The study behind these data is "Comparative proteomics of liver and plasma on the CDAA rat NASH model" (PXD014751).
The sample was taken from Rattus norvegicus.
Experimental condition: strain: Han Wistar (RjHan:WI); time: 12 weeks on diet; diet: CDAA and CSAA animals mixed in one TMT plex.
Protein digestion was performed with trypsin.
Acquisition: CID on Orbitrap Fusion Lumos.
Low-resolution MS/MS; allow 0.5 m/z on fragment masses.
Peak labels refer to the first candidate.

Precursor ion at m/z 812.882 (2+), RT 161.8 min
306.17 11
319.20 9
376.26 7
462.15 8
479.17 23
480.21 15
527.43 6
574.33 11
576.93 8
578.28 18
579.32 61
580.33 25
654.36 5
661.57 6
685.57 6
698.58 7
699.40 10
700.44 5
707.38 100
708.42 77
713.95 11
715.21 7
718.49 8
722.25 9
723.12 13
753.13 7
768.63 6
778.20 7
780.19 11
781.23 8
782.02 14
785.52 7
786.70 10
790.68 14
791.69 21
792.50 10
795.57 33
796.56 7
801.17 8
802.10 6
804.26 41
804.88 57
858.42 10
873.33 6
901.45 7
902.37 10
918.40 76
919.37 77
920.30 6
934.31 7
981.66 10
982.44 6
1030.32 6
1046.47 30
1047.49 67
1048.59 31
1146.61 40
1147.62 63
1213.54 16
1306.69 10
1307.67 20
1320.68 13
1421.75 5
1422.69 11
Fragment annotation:
319.20 → y2 +NW
479.17 → y3 +C[+57.0215]
578.28 → y4 +V
918.40 → y7 +PNE
1046.47 → y8 +Q
480.21 → b2 +[+229.1629]-SY
579.32 → b3 +V
707.38 → b4 +Q
1047.49 → b7 +PNE
1146.61 → b8 +V
1306.69 → b9 +C[+57.0215]
901.45 → b6-NH3
580.33 → b3 isotope
1048.59 → b7 isotope
Match: [+229.1629]-SYVQPNEVC[+57.0215]NW [firm, 99%]
Mods: a TMT 6/10/11-plex tag on the N-terminus and carbamidomethylation on C9 | Chemical formula: C69[13C]4H106N17[15N]O22S | Explained intensity: 41% | Bonds covered: 6 of 10 | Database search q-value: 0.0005 | Precursor neutral mass: 1623.749 Da | Order not shown by the fragments: S1-Y2, P5-E7, N10-W11